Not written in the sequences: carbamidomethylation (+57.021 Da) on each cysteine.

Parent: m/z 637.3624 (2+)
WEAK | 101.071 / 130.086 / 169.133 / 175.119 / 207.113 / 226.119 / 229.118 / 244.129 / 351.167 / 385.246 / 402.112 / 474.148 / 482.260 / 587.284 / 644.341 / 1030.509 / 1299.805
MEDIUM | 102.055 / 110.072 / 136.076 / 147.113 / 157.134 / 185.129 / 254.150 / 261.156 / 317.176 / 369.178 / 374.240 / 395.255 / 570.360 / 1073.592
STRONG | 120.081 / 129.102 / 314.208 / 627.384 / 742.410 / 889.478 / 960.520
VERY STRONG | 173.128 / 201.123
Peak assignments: y1+ +K 147.113 | y2+ +N 261.156 | y3+ +I 374.240 | y5+ +PV 570.360 | y6+ +G 627.384 | y7+ +D 742.410 | y8+ +F 889.478 | y9+ +A 960.520 | y10+ +L 1073.592 | b2+ +SL 201.123 | b3+ +L 314.208 | b4+ +A 385.246 | y1-H2O+ 129.102 | y1-NH3+ 130.086 | y2-NH3+ 244.129 | a2+ 173.128 | int LA-CO 157.134 | int LA 185.129 | int GPV 254.150 | int DGPV 369.178 | F immonium 120.081
Potential peptides:
1) SLLAFDGPVINK - 99%
PTMs: none
Monoisotopic mass: 1272.7078 Da
Explained intensity: 81%
Cleavages seen: 9 of 11
From protein: AP complex subunit beta (A0A3Q0KED0)
Organism: Schistosoma mansoni
Measured neutral mass: 1272.710 Da
Residues whose order the peaks leave open: S1-L2, P8-V9

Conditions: The specimen is from Schistosoma mansoni. Experimental condition: material: esophageal fragment; time: adult, 45 days after mouse infection. Enzyme used for proteolysis: trypsin.